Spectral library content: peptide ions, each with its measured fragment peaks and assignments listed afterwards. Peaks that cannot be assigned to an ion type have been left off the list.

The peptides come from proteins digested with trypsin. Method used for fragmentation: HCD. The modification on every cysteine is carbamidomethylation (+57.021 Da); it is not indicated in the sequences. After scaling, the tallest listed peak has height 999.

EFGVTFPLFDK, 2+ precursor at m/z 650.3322
147.11,79 "y1+";
157.10,20 "internal GV";
183.11,19 "internal VT-H2O";
183.15,81 "internal PL-CO";
201.12,66 "internal VT";
205.10,23 "internal FG";
211.14,157 "internal PL";
217.13,17 "internal FP-CO";
240.13,77 "internal GVT-H2O";
245.13,26 "internal FP";
249.12,580 "a2+";
258.14,82 "internal GVT";
259.11,400 "b2-H2O+";
262.14,129 "y2+";
277.12,95 "b2+";
310.17,18 "y5++";
316.13,67 "b3-H2O+";
334.14,108 "b3+";
346.18,39 "internal TFP";
358.21,127 "internal FPL";
376.19,18 "internal LFD";
405.21,44 "internal FGVT";
409.21,326 "y3+";
415.20,35 "b4-H2O+";
459.26,26 "internal TFPL";
473.24,241 "internal PLFD";
505.28,18 "internal FPLF";
516.24,106 "b5-H2O+";
522.29,70 "y4+";
601.33,58 "y5-H2O+";
619.34,999 "y5+";
748.40,40 "y6-H2O+";
766.41,274 "y6+";
867.46,508 "y7+";
966.53,46 "y8+";
1005.54,20 "y9-H2O+";
1023.55,246 "y9+"
Confidence: 99%

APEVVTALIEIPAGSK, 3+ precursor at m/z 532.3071
141.10,46 "a2+";
147.11,26 "y1+";
169.10,77 "b2+";
199.11,14 "internal PE-CO";
199.18,41 "internal LI-CO";
215.14,99 "internal IE-CO";
226.12,52 "internal PAG";
227.10,108 "internal PE";
227.17,13 "internal LI";
229.12,21 "internal EV";
230.13,80 "y5++";
234.14,44 "y2+";
243.13,116 "internal IE";
273.16,13 "y3-H2O+";
291.17,171 "y3+";
298.14,58 "b3+";
313.15,90 "internal PAGS";
326.17,190 "internal PEV";
356.22,12 "internal LIE";
362.20,95 "y4+";
425.24,140 "internal PEVV";
441.25,102 "y5-H2O+";
459.26,999 "y5+";
496.28,60 "b5+";
526.29,30 "internal PEVVT";
554.33,34 "y6-H2O+";
572.34,272 "y6+";
579.31,130 "b6-H2O+";
597.32,104 "b6+";
640.37,28 "a7+";
650.35,122 "b7-H2O+";
668.36,187 "b7+";
683.37,97 "y7-H2O+";
701.38,374 "y7+";
753.45,30 "a8+";
763.43,84 "b8-H2O+";
781.45,144 "b8+";
814.47,152 "y8+"
Confidence: 99%

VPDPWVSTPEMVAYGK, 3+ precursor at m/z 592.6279
147.11,239 "y1+";
159.09,179 "imm(W)";
185.09,100 "internal PD-CO";
186.12,187 "y2-H2O+";
197.13,83 "b2+";
199.11,435 "internal TP";
204.13,429 "y2+";
213.09,268 "internal PD";
227.10,693 "internal PE";
231.12,68 "internal MV";
256.14,190 "internal PW-CO";
284.14,553 "internal PW";
302.15,99 "internal MVA";
310.14,99 "internal PDP";
312.16,148 "b3+";
358.14,328 "internal PEM";
367.20,681 "y3+";
383.21,426 "internal PWV";
399.17,91 "internal DPW";
431.20,71 "internal EMVA";
438.23,692 "y4+";
447.72,999 "y8++";
457.21,99 "internal PEMV";
496.22,281 "internal PDPW";
498.24,69 "internal DPWV";
528.25,168 "internal PEMVA";
537.30,490 "y5+";
567.29,361 "a5+";
595.29,838 "b5+";
668.34,598 "y6+";
694.36,405 "b6+";
763.38,481 "b7-H2O+";
779.38,75 "y7-H2O+";
781.38,83 "b7+";
797.39,558 "y7+";
864.42,100 "b8-H2O+";
882.44,72 "b8+";
894.44,812 "y8+";
1108.53,100 "b10+"
Confidence: 99%

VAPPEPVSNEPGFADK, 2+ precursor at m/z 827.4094
147.11,49 "y1+";
169.10,12 "internal AP";
169.13,19 "internal PV-CO";
171.11,19 "b2+";
195.11,12 "internal PP";
197.13,10 "internal PV";
199.11,14 "internal PE-CO";
227.10,41 "internal PE";
262.14,67 "y2+";
324.15,122 "internal PPE";
333.18,65 "y3+";
488.21,20 "internal PGFAD";
520.27,17 "internal PPEPV";
580.78,122 "y11++";
607.31,16 "internal PPEPVS";
634.32,203 "y6+";
693.83,17 "y13++";
733.36,47 "y14-H2O++";
733.85,21 "y14-NH3++";
742.36,999 "y14++";
964.44,77 "y9+";
1160.55,217 "y11+";
1289.60,17 "y12+";
1290.60,23 "y12+ 13C"
Confidence: 98%

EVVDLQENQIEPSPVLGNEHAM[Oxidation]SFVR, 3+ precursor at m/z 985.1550
175.12,205 "y1+";
201.12,626 "a2+";
215.10,175 "internal VD";
229.12,959 "b2+";
243.11,82 "internal NQ";
328.19,76 "b3+";
340.19,96 "internal IEP";
354.14,169 "internal QEN-H2O";
356.19,77 "internal NQI";
357.18,166 "internal DLQ";
372.15,187 "internal QEN";
381.21,76 "internal PSPV";
425.20,373 "b4-H2O+";
443.21,330 "b4+";
485.23,148 "internal LQEN";
556.30,174 "b5+";
582.27,95 "y10++";
638.81,84 "y11++";
726.36,94 "y6+";
736.87,507 "y13++";
780.39,73 "y14++";
796.91,319 "y15-CH4SO++";
813.40,93 "b7+";
820.40,91 "y15-NH3++";
828.91,702 "y15++";
829.41,999 "y15++ 13C";
863.42,254 "y7+";
884.42,288 "y16-H2O++";
884.92,458 "y16-NH3++";
893.42,324 "y16++";
949.98,87 "y17++";
950.48,164 "y17++ 13C";
1099.53,261 "y10-CH4SO+";
1127.03,81 "y20-NH3++";
1163.52,541 "y10+";
1191.07,77 "y21-NH3++";
1212.61,83 "y11-CH4SO+";
1213.62,85 "y11-CH4SO+ 13C";
1276.62,321 "y11+";
1472.72,265 "y13+";
1592.81,259 "y15-CH4SO+";
1593.82,335 "y15-CH4SO+ 13C";
1656.83,454 "y15+";
1657.82,503 "y15+ 13C";
1721.85,78 "y16-CH4SO+"
Confidence: 99%